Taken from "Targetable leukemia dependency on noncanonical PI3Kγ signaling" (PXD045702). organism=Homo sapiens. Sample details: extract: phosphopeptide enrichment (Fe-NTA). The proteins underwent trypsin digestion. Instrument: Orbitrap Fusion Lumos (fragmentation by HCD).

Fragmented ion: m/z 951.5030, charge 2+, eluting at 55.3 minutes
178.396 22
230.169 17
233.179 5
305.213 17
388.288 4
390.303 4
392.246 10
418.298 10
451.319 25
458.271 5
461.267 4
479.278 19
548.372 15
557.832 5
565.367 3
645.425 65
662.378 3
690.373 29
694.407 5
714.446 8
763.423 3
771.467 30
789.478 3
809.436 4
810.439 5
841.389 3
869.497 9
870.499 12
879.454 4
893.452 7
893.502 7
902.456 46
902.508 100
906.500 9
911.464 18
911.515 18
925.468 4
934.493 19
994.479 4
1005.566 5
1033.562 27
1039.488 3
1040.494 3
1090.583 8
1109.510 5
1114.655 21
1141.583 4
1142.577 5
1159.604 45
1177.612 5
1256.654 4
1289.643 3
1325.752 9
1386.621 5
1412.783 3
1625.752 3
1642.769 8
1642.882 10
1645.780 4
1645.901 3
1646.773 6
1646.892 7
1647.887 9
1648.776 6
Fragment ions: {"305.213": "tag ion", "392.246": "b1", "451.319": "y1", "461.267": "b2-H2O", "479.278": "b2", "548.372": "y2", "557.832": "y8-H3PO4++", "645.425": "y3", "662.378": "a4", "690.373": "b4", "714.446": "y4-H3PO4", "771.467": "y5-H3PO4", "902.508": "precursor-H3PO4++", "906.500": "a6", "934.493": "b6", "1005.566": "a7", "1033.562": "b7", "1090.583": "b8", "1114.655": "y8-H3PO4", "1159.604": "b9-H3PO4", "1256.654": "b10-H3PO4", "1325.752": "y10-H3PO4", "1412.783": "y11-H3PO4"}
Sequence: [TMTpro]-SSPNPFVGS[Phospho]PPK[TMTpro]
Confidence: secure
Also possible: n/a
PTMs: a TMTpro tag on the N-terminus, phosphorylation on S9 and a TMTpro tag on K12
Molecular formula: C71[13C]14H135N16[15N]4O26P
Calculated mass: 1900.9945 Da
Mass error: -1.6 ppm
Backbone bonds with an ion: 9 of 11
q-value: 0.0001
Organism: Homo sapiens
Measured neutral mass: 1900.991 Da
Order not fixed by the main ion series: P3-N4, P5-F6